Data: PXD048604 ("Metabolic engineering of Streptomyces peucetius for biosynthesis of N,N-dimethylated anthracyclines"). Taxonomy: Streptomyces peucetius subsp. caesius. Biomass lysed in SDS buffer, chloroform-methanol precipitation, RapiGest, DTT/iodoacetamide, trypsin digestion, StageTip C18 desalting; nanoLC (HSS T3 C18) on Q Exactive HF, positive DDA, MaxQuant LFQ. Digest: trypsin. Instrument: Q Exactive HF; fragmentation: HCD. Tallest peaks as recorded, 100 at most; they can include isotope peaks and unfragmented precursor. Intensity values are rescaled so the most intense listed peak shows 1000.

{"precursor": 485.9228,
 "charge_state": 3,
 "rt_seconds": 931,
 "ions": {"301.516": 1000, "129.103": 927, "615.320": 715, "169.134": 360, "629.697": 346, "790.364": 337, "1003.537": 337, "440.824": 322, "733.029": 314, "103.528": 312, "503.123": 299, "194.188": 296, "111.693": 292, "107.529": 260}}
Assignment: KGEPVSDKPNAGTR
Confidence: 0.60
Close rivals: n/a
Assigned peaks: 615.320 [y6]